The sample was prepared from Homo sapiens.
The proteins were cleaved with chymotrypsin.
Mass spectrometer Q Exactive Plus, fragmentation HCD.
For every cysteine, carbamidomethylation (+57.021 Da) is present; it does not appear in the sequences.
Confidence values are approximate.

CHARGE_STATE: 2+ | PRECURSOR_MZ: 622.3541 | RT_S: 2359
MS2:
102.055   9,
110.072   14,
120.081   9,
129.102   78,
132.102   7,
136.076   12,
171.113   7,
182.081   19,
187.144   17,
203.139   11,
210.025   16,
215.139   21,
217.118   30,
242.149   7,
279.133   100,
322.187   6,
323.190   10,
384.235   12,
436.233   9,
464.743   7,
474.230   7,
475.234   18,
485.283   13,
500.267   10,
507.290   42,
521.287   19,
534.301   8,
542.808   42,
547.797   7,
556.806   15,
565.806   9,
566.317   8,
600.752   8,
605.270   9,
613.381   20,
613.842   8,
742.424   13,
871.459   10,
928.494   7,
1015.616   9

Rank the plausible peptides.
RQVTKEEGLAL (confident, 99%)

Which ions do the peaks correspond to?
immonium E at 102.055; y1 at 132.102; y2 at 203.139; int. GLA at 242.149; b3 at 384.235; b7++ at 436.233; b8++ at 464.743; b4 at 485.283; b9++ at 521.287; b10-H2O++ at 547.797; b10++ at 556.806; b5 at 613.381; precursor-NH3++ at 613.842; b6 at 742.424; b7 at 871.459; b8 at 928.494

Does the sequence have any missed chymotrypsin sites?
The sequence shows 1: after L9.